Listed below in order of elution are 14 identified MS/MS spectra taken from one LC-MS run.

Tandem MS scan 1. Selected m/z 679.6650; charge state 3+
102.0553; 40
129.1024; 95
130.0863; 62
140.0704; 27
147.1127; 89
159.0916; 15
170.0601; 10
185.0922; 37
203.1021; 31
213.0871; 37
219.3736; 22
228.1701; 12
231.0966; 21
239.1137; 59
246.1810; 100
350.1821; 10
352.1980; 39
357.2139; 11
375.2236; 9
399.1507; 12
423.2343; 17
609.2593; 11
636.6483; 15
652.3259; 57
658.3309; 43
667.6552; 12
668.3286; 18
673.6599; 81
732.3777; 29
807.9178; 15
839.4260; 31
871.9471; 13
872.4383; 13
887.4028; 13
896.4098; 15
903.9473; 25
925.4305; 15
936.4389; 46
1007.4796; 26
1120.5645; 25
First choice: ETEGLRQEM[+15.9949]SKDLEEVK (0.90)
Calculated monoisotopic mass: 2035.9732 Da
Measured neutral mass: 2035.973 Da
Order taken from the database: G4-K11, D12-E14
Peak labels: {"a1": 102.0553, "y1-H2O": 129.1024, "y1-NH3": 130.0863, "y1": 147.1127, "a2": 203.1021, "b2-H2O": 213.0871, "y2-H2O": 228.1701, "b2": 231.0966, "y2": 246.1810, "y3-H2O": 357.2139, "y3": 375.2236, "b4-H2O": 399.1507, "y16+++": 636.6483, "precursor-CH4SO+++": 658.3309, "precursor-H2O+++": 673.6599, "y6": 732.3777, "y14++": 839.4260, "y15-CH4SO++": 871.9471, "b15-H2O++": 887.4028, "b15++": 896.4098, "y15++": 903.9473, "b8-H2O": 925.4305}

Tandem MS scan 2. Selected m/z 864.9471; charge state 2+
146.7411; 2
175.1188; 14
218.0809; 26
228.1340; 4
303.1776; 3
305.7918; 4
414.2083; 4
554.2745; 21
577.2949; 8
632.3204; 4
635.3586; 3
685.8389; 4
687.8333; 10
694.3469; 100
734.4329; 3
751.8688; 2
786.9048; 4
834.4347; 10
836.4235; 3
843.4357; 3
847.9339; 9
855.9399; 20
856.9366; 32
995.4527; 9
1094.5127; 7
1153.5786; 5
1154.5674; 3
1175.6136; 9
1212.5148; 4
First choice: LLDHRVPQTDMTFR (0.90)
Calculated monoisotopic mass: 1727.8777 Da
Measured neutral mass: 1727.880 Da
Order taken from the database: H4-R5, P7-D10, M11-F13
Peak labels: {"y1": 175.1188, "y4": 554.2745, "b5": 635.3586, "y11-NH3++": 685.8389, "y11++": 694.3469, "b6": 734.4329, "y12++": 751.8688, "precursor-H2O++": 855.9399, "y8": 995.4527, "y9": 1094.5127, "b10": 1175.6136}

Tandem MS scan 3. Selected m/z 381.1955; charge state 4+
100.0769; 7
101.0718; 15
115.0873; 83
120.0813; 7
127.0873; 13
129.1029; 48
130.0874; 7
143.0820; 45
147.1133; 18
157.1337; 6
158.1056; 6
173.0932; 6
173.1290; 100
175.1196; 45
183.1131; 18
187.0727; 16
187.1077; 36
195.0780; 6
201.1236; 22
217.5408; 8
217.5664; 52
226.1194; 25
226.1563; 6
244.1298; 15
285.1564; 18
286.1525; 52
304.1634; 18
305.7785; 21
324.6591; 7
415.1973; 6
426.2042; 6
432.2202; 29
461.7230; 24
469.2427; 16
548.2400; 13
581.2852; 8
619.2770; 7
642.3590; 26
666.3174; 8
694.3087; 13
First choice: GVQRQNVYC[+57.0215]LER (0.90)
Calculated monoisotopic mass: 1520.7518 Da
Measured neutral mass: 1520.753 Da
Order taken from the database: G1-Q3, R4-L10
Peak labels: {"Q immonium": 101.0718, "a2": 129.1029, "y1": 175.1196, "b3": 285.1564, "y2-H2O": 286.1525, "y2": 304.1634}

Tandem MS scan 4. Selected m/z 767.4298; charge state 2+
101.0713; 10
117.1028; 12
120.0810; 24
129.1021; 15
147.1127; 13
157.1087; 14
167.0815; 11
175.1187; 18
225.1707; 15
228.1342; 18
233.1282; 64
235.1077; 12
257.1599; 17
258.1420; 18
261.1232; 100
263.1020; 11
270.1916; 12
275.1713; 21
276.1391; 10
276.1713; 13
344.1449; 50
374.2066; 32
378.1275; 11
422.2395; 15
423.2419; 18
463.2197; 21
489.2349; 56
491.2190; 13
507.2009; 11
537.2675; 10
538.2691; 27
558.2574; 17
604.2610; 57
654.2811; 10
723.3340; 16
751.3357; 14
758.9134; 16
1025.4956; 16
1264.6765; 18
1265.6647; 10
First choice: RIPLYYPNAGLTR (0.90)
Calculated monoisotopic mass: 1532.8463 Da
Measured neutral mass: 1532.845 Da
Order taken from the database: R1-I2, P3-L11
Peak labels: {"y1-H2O": 157.1087, "y1": 175.1187, "b2": 270.1916, "y2": 276.1713, "precursor-NH3++": 758.9134, "y11": 1264.6765}

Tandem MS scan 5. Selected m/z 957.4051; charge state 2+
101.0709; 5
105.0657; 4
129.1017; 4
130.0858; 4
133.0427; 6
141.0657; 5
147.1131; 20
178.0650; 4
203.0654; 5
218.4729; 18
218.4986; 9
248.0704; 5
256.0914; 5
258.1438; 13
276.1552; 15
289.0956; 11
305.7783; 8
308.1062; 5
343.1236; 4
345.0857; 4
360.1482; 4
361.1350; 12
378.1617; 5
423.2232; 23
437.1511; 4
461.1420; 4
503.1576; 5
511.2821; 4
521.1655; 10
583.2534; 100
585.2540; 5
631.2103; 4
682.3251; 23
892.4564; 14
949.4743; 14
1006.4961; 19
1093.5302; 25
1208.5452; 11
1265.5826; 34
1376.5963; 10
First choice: GTDSC[+57.0215]QGDSGGPLVC[+57.0215]FEK (0.99)
Calculated monoisotopic mass: 1912.7931 Da
Measured neutral mass: 1912.796 Da
Order taken from the database: G1-S4, P12-L13
Peak labels: {"Q immonium": 101.0709, "y1-H2O": 129.1017, "y1-NH3": 130.0858, "C(cam) immonium": 133.0427, "b2-H2O": 141.0657, "y1": 147.1131, "int(DS)": 203.0654, "int(SC[+57.0215])": 248.0704, "b3-H2O": 256.0914, "y2-H2O": 258.1438, "y2": 276.1552, "int(C[+57.0215]Q)": 289.0956, "int(C[+57.0215]F)": 308.1062, "b4-H2O": 343.1236, "b4": 361.1350, "y3": 423.2232, "int(C[+57.0215]FE)": 437.1511, "int(C[+57.0215]QGD)": 461.1420, "b5-H2O": 503.1576, "b5": 521.1655, "y4": 583.2534, "b6-H2O": 631.2103, "y5": 682.3251, "y7": 892.4564, "y8": 949.4743, "y9": 1006.4961, "y10": 1093.5302, "y11": 1208.5452, "y12": 1265.5826, "y13-NH3": 1376.5963}

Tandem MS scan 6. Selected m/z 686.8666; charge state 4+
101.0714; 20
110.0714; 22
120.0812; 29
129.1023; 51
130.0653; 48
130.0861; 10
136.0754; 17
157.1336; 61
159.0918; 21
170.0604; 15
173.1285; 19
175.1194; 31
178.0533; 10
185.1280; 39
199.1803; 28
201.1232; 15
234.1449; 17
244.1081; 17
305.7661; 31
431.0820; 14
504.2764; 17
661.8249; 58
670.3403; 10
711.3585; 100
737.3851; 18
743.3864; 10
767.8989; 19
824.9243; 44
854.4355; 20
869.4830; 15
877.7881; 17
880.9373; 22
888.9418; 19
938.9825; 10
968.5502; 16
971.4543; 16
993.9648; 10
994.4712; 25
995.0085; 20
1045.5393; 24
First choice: LAGYLHTLVQNLVNNGYVRDETVR (0.90)
Calculated monoisotopic mass: 2743.4406 Da
Measured neutral mass: 2743.437 Da
Order taken from the database: G3-H6, T7-L8, N14-D20, E21-V23
Peak labels: {"Q immonium": 101.0714, "H immonium": 110.0714, "Y immonium": 136.0754, "a2": 157.1336, "int(TV-CO)": 173.1285, "y1": 175.1194, "b2": 185.1280, "int(TV)": 201.1232, "y4": 504.2764, "y11++": 661.8249, "y12++": 711.3585, "y13++": 767.8989, "y14++": 824.9243, "b8": 869.4830, "y23+++": 877.7881, "y15++": 888.9418, "b9": 968.5502, "y18++": 1045.5393}

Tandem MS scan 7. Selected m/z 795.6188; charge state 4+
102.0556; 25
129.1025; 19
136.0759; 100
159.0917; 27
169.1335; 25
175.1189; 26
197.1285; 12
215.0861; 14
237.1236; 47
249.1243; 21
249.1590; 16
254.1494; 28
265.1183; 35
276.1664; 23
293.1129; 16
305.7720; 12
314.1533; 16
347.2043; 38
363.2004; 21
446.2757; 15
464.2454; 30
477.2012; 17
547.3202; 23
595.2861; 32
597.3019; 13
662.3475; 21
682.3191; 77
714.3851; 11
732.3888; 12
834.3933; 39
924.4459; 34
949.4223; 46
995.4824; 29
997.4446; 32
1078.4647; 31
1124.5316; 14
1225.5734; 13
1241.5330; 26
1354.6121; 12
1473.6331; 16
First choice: TYIYDHGFPYTDPVGVLYEDGDDTVATR (0.99)
Calculated monoisotopic mass: 3178.4407 Da
Measured neutral mass: 3178.446 Da
Order taken from the database: T1-Y2, I3-F8, P9-D12, P13-V16, G21-D22
Peak labels: {"E immonium": 102.0556, "Y immonium": 136.0759, "int(PV-CO)": 169.1335, "y1": 175.1189, "int(PV)": 197.1285, "a2": 237.1236, "int(PVG)": 254.1494, "b2": 265.1183, "y2": 276.1664, "int(YE)": 293.1129, "y3": 347.2043, "y4": 446.2757, "int(PYTD)": 477.2012, "y5": 547.3202, "y6": 662.3475, "y8": 834.3933, "y9": 949.4223, "b8": 997.4446, "y10": 1078.4647, "y11": 1241.5330, "y12": 1354.6121, "b12": 1473.6331}

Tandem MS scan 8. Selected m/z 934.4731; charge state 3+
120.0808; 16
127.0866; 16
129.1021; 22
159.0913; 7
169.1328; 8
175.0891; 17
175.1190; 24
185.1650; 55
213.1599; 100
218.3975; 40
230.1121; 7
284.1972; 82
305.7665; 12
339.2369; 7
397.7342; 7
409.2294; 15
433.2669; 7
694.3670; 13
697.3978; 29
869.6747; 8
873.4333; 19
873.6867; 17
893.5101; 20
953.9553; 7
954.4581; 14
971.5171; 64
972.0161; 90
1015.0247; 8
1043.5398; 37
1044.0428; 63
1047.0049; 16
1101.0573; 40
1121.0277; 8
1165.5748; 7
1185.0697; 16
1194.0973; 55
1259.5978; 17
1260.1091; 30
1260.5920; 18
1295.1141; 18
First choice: VLAMGEDGSPTFSDVLIFLDREPHR (0.90)
Calculated monoisotopic mass: 2800.3854 Da
Measured neutral mass: 2800.397 Da
Order taken from the database: V1-L2, P10-D20, R21-E22, P23-H24
Peak labels: {"F immonium": 120.0808, "y1": 175.1190, "a2": 185.1650, "b2": 213.1599, "b3": 284.1972, "y3": 409.2294, "y5": 694.3670, "y16++": 971.5171, "y16++ M+1": 972.0161, "y17++": 1015.0247, "y18++": 1043.5398, "y18++ M+1": 1044.0428, "y19++": 1101.0573, "y20++": 1165.5748, "y21-H2O++": 1185.0697, "y21++": 1194.0973, "y22++": 1259.5978, "y22++ M+1": 1260.1091, "y23++": 1295.1141}

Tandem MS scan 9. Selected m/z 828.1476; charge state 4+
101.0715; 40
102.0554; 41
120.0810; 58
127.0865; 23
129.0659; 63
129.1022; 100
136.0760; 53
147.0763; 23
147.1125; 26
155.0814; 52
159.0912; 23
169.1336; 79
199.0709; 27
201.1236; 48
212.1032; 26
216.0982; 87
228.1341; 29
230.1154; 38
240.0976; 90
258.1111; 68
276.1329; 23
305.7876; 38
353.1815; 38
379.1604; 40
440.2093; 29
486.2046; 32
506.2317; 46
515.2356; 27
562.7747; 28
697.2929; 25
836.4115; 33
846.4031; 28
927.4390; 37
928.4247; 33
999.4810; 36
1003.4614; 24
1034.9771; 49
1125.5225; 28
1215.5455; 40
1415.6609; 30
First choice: QAKEPC[+57.0215]VESLVSQYFQTVTDYGKDLM[+15.9949]EK (0.90)
Calculated monoisotopic mass: 3308.5581 Da
Measured neutral mass: 3308.561 Da
Order taken from the database: Q1-S9, L10-V11, S12-Q13, Y14-Q16, T17-V18, T19-D20, G22-L25, M26-E27
Peak labels: {"a1": 101.0715, "E immonium": 102.0554, "F immonium": 120.0810, "y1-H2O": 129.1022, "Y immonium": 136.0760, "y1": 147.1125, "y3++": 212.1032, "int(SQY)": 379.1604, "b4-NH3": 440.2093, "b9-H2O++": 506.2317, "b9++": 515.2356, "b10-H2O++": 562.7747, "b6-NH3": 697.2929, "y7": 836.4115, "y15++": 927.4390, "y8": 999.4810, "y17++": 1034.9771, "b10-NH3": 1125.5225, "y10": 1215.5455, "y12": 1415.6609}

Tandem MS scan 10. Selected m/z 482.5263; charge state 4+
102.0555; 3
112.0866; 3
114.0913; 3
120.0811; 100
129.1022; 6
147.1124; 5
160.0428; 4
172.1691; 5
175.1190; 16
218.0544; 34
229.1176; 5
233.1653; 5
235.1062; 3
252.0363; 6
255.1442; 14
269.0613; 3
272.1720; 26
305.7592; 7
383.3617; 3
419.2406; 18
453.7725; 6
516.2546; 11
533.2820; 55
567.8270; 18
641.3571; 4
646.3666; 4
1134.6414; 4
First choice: VKHLIDSLIDFLNFPR (0.90)
Calculated monoisotopic mass: 1926.0727 Da
Measured neutral mass: 1926.076 Da
Order taken from the database: V1-L8, I9-D10
Peak labels: {"R-NH3 immonium": 112.0866, "F immonium": 120.0811, "y1": 175.1190, "int(ID)": 229.1176, "y2-NH3": 255.1442, "y2": 272.1720, "y3": 419.2406, "b8++": 453.7725, "y4-NH3": 516.2546, "y4": 533.2820, "b10++": 567.8270, "b11++": 641.3571, "y5": 646.3666, "b10": 1134.6414}

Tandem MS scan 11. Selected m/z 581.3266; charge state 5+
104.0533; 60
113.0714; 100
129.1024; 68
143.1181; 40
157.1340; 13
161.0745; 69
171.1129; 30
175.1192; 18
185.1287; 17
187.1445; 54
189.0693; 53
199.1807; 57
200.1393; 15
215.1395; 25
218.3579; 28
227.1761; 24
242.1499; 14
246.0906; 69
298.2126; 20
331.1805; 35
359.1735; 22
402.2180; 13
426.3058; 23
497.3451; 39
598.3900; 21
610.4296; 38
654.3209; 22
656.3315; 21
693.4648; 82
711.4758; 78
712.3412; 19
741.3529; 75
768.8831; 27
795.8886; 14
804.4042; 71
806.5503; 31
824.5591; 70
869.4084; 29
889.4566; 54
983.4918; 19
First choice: AKLIALTLLGMGLALFRNHQSSYQTR (0.99)
Calculated monoisotopic mass: 2901.6011 Da
Measured neutral mass: 2901.597 Da
Order taken from the database: A1-K2, G10-M11, G12-L13, F16-H19, S22-T25
Peak labels: {"M immonium": 104.0533, "int(LG-CO)": 143.1181, "int(IA-CO)": 157.1340, "int(GM-CO)": 161.0745, "int(LG)": 171.1129, "y1": 175.1192, "int(IA)": 185.1287, "int(LT-CO)": 187.1445, "int(GM)": 189.0693, "int(LI-CO)": 199.1807, "b2": 200.1393, "int(LT)": 215.1395, "int(LI)": 227.1761, "int(GLA)": 242.1499, "int(GMG)": 246.0906, "int(LIA)": 298.2126, "int(LGMG)": 359.1735, "b4": 426.3058, "b5": 497.3451, "b6": 610.4296, "y5": 654.3209, "b7-H2O": 693.4648, "b7": 711.4758, "y11++": 712.3412, "y6": 741.3529, "y12++": 768.8831, "y13-NH3++": 795.8886, "y13++": 804.4042, "b8-H2O": 806.5503, "b8": 824.5591, "y7": 869.4084, "y15++": 889.4566, "y17++": 983.4918}

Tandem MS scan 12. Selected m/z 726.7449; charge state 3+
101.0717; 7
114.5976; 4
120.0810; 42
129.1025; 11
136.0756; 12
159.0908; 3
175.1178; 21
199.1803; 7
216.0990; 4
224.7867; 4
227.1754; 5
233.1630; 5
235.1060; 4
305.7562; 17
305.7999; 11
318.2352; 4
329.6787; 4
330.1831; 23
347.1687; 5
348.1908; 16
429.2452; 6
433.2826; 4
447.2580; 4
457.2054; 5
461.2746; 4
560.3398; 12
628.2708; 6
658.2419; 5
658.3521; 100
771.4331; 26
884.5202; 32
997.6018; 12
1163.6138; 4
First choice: LSFIVFSSQATIILPLTGDR (0.90)
Calculated monoisotopic mass: 2177.2096 Da
Measured neutral mass: 2177.213 Da
Order taken from the database: L1-F3, F6-T11, P15-T17, G18-D19
Peak labels: {"Q immonium": 101.0717, "F immonium": 120.0810, "y1": 175.1178, "int(II-CO)": 199.1803, "y4-NH3++": 216.0990, "int(II)": 227.1754, "int(SF)": 235.1060, "y6++": 329.6787, "b3-H2O": 330.1831, "y3": 347.1687, "b3": 348.1908, "a4": 433.2826, "int(SFIV)": 447.2580, "b4": 461.2746, "b5": 560.3398, "y6": 658.3521, "y7": 771.4331, "y8": 884.5202, "y9": 997.6018, "b11-H2O": 1163.6138}

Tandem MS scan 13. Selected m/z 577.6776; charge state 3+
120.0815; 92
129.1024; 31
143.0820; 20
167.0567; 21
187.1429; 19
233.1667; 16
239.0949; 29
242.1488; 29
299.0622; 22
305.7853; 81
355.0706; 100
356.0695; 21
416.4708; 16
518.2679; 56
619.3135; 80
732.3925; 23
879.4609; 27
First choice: AAVLTLAVLFLTGSQAR (0.90)
Calculated monoisotopic mass: 1730.0091 Da
Measured neutral mass: 1730.011 Da
Order taken from the database: L4-L9, G13-R17
Peak labels: {"F immonium": 120.0815, "b2": 143.0820, "b3": 242.1488, "y5": 518.2679, "y6": 619.3135, "y7": 732.3925, "y8": 879.4609}

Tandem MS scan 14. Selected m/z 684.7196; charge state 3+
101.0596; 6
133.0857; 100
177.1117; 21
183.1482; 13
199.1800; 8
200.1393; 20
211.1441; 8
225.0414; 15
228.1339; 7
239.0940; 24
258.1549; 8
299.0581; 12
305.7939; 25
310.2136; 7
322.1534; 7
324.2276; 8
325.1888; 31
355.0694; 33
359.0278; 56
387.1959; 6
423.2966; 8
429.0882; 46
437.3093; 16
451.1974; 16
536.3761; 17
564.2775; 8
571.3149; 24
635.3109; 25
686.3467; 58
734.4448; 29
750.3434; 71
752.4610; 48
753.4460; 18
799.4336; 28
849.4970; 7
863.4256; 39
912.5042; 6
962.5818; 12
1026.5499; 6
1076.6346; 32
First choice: VPLLLSEPINIIDALEM[+15.9949]R (0.99)
Calculated monoisotopic mass: 2051.1337 Da
Measured neutral mass: 2051.137 Da
Order taken from the database: V1-L3, S6-E7, M17-R18
Peak labels: {"y2-CH4SO": 258.1549, "b3": 310.2136, "y2": 322.1534, "int(PLL)": 324.2276, "int(PIN)": 325.1888, "y3-CH4SO": 387.1959, "b4": 423.2966, "int(PLLL)": 437.3093, "y3": 451.1974, "b5": 536.3761, "y4": 564.2775, "y5-CH4SO": 571.3149, "y5": 635.3109, "y6-CH4SO": 686.3467, "b7-H2O": 734.4448, "y6": 750.3434, "b7": 752.4610, "y7-CH4SO": 799.4336, "b8": 849.4970, "y7": 863.4256, "b9": 962.5818, "y9-CH4SO": 1026.5499, "b10": 1076.6346}

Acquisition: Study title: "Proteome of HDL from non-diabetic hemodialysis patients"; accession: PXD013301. Material from Homo sapiens was analysed. The study characterises the protein composition of HDL particles isolated from plasma of non-diabetic hemodialysis patients and compares it with HDL from healthy potential kidney donors. Label-free quantification identifies HDL proteins that are more or less abundant in hemodialysis patients. Sample details: material: HDL from plasma; clinical group: healthy control (potential kidney donor). The protease used was trypsin. The instrument was Q Exactive.